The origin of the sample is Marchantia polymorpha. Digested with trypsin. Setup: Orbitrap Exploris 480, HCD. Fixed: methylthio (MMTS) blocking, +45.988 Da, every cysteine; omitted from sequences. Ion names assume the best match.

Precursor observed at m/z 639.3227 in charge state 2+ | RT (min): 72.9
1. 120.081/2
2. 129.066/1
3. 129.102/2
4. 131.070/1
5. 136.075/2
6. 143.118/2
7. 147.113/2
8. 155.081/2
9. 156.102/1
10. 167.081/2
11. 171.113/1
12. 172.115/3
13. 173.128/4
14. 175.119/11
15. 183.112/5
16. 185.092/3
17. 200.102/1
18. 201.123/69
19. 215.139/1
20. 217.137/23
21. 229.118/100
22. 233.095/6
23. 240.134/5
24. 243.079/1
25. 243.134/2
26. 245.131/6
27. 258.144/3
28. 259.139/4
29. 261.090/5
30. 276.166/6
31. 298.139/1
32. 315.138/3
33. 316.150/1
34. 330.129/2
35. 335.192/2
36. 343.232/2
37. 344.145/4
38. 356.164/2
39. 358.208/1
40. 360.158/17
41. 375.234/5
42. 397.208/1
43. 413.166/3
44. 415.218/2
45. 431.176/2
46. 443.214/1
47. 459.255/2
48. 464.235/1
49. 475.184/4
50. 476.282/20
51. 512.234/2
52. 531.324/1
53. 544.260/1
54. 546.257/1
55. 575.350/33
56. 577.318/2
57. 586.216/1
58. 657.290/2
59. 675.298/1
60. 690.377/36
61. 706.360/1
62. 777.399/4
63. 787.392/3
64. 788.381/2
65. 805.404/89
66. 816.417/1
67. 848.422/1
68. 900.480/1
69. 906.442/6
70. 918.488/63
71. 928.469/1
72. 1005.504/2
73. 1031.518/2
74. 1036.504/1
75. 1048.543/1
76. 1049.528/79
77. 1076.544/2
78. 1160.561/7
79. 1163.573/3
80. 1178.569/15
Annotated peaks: b2 229.118; y7 805.404; y9 1049.528; a2 201.123; y8 918.488; y6 690.377; y5 575.350; internal-ML-CO 217.137; y4 476.282; b3 360.158; y10 1178.569; y1 175.119; y10-H2O 1160.561; y2 276.166; internal-ML 245.131; internal-EM-CO 233.095; y3 375.234; internal-EM 261.090; y2-NH3 259.139; internal-MLDD 475.184; internal-LDD 344.145; y7-H2O 787.392; internal-DDV 330.129; y7-NH3 788.381; y9-H2O 1031.518; y4-NH3 459.255; internal-DDVT 431.176; internal-DVTV 415.218; y8-H2O 900.480; internal-EM-H2O 243.079; internal-DVT 316.150; y3-NH3 358.208; internal-DVT-H2O 298.139; internal-LDDV 443.214
Putative peptide: VEMLDDVTVTR
Probability: 99%
Modifications: none | Molecular formula: C53H92N14O20S | Error: -1.9 ppm | Intensity explained: 87% | Backbone bonds with an ion: 10 of 10 | From protein: Large ribosomal subunit protein uL6 alpha-beta domain-containing protein (AXG93_1913s1940, A0A176WLA8) | Location: 127-137